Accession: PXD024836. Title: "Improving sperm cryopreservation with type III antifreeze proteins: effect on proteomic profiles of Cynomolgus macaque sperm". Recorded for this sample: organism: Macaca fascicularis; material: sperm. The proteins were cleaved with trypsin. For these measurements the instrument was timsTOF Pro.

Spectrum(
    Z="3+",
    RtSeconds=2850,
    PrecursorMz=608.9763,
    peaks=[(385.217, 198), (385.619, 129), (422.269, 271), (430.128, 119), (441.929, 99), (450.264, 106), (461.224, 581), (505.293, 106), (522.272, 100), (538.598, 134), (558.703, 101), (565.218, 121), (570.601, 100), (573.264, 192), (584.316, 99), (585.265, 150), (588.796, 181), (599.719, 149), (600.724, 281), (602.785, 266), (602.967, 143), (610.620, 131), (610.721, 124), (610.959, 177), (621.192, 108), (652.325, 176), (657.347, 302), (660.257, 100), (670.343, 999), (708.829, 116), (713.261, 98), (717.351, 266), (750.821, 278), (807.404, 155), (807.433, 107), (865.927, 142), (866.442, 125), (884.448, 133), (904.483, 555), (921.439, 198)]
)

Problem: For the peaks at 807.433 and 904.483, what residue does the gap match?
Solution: The residue matching the gap of 97.050 is proline (P), residue mass 97.053.

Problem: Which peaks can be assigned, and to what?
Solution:
  807.433 y6
  904.483 y7
  385.217 b3
  670.343 b6
  807.404 b7
  921.439 b8
  461.224 b8 2+
  602.785 b10 2+
  652.325 b11 2+
  602.967 parent-H2O 3+

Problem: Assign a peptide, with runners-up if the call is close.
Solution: {"RLDGIDHNPWVEFVK": 0.99}

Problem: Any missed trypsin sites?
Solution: Yes, 1; the enzyme did not cut after R1.

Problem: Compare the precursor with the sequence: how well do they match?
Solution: Theory gives m/z 608.9846; the error is then -13.6 ppm.